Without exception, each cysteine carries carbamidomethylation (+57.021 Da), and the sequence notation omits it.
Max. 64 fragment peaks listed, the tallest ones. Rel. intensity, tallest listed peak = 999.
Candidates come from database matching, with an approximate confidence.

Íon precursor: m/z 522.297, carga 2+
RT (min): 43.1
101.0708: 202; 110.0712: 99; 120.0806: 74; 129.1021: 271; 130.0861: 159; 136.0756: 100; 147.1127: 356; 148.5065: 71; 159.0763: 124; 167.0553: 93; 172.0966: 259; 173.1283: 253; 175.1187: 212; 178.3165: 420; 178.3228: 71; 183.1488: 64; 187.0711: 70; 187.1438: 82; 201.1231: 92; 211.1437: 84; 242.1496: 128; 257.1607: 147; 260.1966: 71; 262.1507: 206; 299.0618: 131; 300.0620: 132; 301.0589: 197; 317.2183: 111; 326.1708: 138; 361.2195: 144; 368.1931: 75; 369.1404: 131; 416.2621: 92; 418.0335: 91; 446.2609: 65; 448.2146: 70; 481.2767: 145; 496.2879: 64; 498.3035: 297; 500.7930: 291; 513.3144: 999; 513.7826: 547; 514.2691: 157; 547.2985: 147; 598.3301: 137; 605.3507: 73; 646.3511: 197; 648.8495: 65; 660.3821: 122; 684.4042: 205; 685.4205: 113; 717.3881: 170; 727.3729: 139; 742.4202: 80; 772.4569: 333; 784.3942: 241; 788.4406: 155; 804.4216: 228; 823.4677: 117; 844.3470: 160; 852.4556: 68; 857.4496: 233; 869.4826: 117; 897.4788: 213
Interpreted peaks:
147.1127	y1
260.1966	y2
317.2183	y3
446.2609	y4
598.3301	b5
727.3729	b6
784.3942	b7
897.4788	b8
129.1021	y1-H2O
130.0861	y1-NH3
869.4826	a8
513.7826	precursor-NH3^2
Rank 1: [Carbamyl]-RLGVEEGLK [50%] or [Carbamyl]-RLGVEEGIK [15%]
Mass alone cannot separate the I and L versions.
Measured neutral mass: 1042.579 Da

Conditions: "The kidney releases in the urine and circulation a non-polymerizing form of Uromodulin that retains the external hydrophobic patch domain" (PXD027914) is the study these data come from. The sample: organism: Homo sapiens; method: Orbitrap Fusion Lumos, trypsin digest, EThcD. The protein sample was treated with trypsin for digestion. Peptide fragmentation: HCD.